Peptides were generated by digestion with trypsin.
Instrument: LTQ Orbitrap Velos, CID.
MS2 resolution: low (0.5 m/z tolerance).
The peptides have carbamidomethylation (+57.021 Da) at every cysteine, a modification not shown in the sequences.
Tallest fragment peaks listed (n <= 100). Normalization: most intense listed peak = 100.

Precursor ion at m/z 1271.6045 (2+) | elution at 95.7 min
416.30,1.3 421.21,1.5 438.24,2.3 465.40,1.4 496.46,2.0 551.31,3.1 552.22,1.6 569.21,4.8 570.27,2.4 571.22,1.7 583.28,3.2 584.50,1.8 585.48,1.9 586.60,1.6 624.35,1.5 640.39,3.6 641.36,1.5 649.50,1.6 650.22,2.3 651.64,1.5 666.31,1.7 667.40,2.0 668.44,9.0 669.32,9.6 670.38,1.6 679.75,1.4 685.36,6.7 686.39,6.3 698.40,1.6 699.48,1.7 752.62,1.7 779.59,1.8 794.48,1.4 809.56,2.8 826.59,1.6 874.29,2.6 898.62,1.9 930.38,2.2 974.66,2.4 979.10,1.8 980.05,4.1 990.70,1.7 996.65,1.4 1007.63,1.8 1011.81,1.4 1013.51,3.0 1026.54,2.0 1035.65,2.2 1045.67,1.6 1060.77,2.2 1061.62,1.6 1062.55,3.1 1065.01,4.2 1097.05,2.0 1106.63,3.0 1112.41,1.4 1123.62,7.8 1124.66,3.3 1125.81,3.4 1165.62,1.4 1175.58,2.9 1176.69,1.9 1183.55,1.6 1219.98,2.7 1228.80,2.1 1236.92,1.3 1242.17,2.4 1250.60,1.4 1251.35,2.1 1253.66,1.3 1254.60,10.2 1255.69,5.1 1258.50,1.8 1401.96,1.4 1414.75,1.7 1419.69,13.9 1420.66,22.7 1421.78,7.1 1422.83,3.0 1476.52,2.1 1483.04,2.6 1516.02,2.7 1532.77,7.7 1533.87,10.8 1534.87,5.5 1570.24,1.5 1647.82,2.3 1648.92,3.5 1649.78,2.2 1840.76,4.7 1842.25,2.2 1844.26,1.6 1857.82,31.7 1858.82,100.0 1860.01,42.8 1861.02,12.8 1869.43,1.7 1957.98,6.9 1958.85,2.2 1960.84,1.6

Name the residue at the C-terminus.
Arginine [R].

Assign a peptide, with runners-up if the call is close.
TNEAGLVPLDLPFDSFQDTGSYR
Assignment confidence: confident
Runners-up: none

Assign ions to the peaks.
y(16) 1857.82, y(12) 1419.69, b(7)-NH3 668.44, b(11) 1123.62, y(13) 1532.77, b(7) 685.36, b(6)-NH3 569.21, y(16)-NH3 1840.76, b(11)+i 1124.66, y(5) 583.28, b(11)-NH3 1106.63, y(10) 1175.58, b(6)-NH3+i 570.27, y(14) 1647.82, y(18)^2 1035.65, y(18)-H2O^2 1026.54, y(10)+i 1176.69